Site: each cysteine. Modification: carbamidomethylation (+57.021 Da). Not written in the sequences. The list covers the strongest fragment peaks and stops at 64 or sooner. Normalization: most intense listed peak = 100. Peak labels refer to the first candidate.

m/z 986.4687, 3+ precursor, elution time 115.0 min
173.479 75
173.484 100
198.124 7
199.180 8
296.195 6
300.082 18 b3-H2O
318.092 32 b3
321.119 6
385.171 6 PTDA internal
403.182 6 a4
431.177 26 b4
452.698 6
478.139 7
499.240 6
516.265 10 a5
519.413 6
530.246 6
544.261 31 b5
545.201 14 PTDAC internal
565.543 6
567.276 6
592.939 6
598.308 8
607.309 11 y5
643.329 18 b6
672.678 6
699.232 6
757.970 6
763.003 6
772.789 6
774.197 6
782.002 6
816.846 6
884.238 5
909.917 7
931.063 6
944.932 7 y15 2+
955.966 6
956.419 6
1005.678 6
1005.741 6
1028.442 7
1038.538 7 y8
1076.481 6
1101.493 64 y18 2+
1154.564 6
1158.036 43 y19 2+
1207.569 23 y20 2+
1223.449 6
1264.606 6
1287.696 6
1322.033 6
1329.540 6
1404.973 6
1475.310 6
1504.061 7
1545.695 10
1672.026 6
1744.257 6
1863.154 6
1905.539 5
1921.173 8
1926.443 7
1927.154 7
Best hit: DSDLLVLPTDACIFEDDQFRPYAEK
Confidence: good
PTMs: only the fixed ones | Formula: C131H197N31O45S | Cleavages seen: 8 of 24 | From protein: L-ascorbate peroxidase (apx1, O49822) | Observed mass: 2956.384 Da

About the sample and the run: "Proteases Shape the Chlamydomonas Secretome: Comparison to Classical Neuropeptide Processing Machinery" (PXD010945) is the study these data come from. Sample origin: Chlamydomonas reinhardtii. Protein digestion was performed with trypsin. For these measurements the instrument was Orbitrap Fusion and fragmentation was done by HCD.